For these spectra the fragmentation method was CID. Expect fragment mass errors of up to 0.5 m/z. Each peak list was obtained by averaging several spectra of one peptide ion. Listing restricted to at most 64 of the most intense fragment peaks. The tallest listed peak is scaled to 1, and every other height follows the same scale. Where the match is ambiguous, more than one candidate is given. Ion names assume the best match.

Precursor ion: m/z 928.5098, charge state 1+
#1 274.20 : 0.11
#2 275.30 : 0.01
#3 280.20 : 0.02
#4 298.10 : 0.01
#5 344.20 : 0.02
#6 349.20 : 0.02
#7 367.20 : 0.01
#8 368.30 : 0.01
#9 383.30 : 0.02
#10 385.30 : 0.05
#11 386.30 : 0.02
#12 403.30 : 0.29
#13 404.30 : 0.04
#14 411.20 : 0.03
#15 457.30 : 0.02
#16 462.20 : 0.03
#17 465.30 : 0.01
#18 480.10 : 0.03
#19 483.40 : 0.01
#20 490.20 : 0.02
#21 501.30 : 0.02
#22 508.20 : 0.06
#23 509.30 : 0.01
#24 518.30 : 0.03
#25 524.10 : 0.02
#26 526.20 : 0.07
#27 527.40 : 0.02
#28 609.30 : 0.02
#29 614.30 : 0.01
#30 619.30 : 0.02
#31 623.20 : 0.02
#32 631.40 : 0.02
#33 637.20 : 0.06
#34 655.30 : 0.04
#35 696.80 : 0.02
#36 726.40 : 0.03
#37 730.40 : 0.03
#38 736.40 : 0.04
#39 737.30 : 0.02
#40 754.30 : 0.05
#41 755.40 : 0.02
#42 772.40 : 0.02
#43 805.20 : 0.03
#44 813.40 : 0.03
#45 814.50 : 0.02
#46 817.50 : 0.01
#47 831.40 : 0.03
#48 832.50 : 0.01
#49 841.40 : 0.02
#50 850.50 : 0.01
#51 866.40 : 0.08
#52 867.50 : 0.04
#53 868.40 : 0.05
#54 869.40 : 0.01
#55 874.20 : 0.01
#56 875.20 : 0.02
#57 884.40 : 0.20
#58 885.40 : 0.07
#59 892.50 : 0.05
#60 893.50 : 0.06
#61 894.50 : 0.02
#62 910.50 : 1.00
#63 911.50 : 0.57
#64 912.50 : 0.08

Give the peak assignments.
274.20 is y2; 403.30 is y3; 404.30 is y3 M+1; 508.20 is b5-H2O; 509.30 is b5-H2O M+1; 730.40 is y6; 831.40 is y7; 832.50 is y7 M+1; 910.50 is prec-H2O

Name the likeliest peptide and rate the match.
PTVIDEVR - 0.99